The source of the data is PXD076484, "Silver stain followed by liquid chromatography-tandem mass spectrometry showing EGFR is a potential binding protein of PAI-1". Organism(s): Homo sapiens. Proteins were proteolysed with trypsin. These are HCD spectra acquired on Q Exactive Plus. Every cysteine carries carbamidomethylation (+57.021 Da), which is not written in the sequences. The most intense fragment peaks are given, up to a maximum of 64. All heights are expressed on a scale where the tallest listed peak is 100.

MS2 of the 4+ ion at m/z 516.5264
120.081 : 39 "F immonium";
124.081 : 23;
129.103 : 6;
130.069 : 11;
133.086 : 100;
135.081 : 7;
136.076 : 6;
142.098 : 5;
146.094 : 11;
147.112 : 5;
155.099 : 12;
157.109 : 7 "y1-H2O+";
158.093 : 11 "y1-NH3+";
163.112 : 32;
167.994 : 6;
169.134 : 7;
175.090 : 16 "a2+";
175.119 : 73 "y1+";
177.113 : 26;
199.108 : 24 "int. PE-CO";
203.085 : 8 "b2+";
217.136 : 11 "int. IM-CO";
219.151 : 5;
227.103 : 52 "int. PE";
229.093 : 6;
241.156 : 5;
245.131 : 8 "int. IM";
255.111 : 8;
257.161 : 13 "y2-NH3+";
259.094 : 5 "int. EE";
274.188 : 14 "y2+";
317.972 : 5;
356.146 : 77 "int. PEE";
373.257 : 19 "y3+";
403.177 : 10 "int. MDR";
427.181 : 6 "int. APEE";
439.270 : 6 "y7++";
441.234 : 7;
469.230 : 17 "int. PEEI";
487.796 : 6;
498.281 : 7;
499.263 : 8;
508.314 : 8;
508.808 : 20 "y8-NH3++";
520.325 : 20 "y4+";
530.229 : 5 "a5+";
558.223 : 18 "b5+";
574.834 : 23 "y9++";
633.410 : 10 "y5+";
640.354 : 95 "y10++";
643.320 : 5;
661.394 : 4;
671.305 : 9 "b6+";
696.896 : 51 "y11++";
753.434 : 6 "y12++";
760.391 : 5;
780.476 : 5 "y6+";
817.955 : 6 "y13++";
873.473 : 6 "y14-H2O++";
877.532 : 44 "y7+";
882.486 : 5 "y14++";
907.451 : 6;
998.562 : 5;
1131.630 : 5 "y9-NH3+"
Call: MAPEEIIMDRPFLFVVR
Confidence in the match: 99%
Elemental formula: C95H151N23O24S2
Monoisotopic mass: 2062.0744 Da
Error: +1.0 ppm
Share of listed intensity explained: 68%
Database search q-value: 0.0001
Source protein: Plasminogen activator inhibitor 1 (SERPINE1, P05121)
Location: 370-386
Species: Homo sapiens
Observed mass: 2062.076 Da